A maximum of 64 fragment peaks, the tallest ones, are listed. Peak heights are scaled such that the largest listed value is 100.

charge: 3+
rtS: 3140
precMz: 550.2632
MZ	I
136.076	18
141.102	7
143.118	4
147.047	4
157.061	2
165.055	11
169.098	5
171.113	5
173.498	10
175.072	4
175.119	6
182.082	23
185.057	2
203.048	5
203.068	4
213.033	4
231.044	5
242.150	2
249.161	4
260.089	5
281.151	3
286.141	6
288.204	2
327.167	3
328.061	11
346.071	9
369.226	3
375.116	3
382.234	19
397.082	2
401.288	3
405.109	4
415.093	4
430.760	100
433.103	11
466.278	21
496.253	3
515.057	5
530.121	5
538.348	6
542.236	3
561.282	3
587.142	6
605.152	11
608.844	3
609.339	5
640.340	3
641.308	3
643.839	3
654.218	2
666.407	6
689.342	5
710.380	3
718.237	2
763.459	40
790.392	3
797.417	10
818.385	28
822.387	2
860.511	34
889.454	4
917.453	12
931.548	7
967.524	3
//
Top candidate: C(+39.99)SDSDGLAPPQHLIR 75%
Fragment annotation:
175.119: y1+
288.204: y2+
401.288: y3+
538.348: y4+
666.407: y5+
763.459: y6+
382.234: y6++
860.511: y7+
430.760: y7++
931.548: y8+
466.278: y8++
608.844: y11++
231.044: b2+
346.071: b3+
433.103: b4+
605.152: b6+
718.237: b7+
213.033: b2-H2O+
328.061: b3-H2O+
415.093: b4-H2O+
530.121: b5-H2O+
587.142: b6-H2O+
203.048: a2+
405.109: a4+
141.102: internal AP-CO
143.118: internal GL-CO
169.098: internal AP
171.113: internal GL
175.072: internal SD-CO
185.057: internal SD-H2O
203.068: internal SD
242.150: internal GLA
260.089: internal SDG
286.141: internal DGL
375.116: internal DSDG

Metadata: Species: Homo sapiens. Recorded for this sample: material: recombinant acetylated p53 with Sirt1; genotype: p53 wild type (tetrameric), acetylated by p300; treatment: Sirt1 deacetylation with NAD+; time: 0 min after Sirt1 addition; extract: ArgC digest. Fragment ions were generated by HCD.